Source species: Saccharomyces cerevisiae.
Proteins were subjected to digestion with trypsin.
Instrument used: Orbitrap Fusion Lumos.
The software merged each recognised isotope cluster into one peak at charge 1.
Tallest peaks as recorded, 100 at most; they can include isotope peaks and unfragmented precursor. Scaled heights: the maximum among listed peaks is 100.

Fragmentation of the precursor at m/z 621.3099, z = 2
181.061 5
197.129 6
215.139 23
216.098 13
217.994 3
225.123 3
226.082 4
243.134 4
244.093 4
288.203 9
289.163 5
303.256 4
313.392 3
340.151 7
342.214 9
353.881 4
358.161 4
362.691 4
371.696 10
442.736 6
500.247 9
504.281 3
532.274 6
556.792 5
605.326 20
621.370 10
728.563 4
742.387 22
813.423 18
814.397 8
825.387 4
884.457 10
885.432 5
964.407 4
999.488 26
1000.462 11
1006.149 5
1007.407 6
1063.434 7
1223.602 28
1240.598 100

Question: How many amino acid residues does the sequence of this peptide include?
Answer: Residue count: 11.

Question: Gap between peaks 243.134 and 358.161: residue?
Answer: The peaks are 115.027 apart, matching aspartate (D) with residue mass 115.027.

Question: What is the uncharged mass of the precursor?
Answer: 1240.605 Da, where the mass equals 2 times (m/z − 1.00728).

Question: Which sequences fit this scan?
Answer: {"EIDAAHTESIR": "99%"}

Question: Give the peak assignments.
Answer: 215.14 a(2), 225.12 b(2)-H2O, 243.13 b(2), 288.20 y(2), 340.15 b(3)-H2O, 358.16 b(3), 362.69 y(6)-H2O(2+), 371.70 y(6)(2+), 442.74 y(8)(2+), 500.25 y(9)(2+), 504.28 y(4), 556.79 y(10)(2+), 605.33 y(5), 742.39 y(6), 813.42 y(7), 884.46 y(8), 999.49 y(9)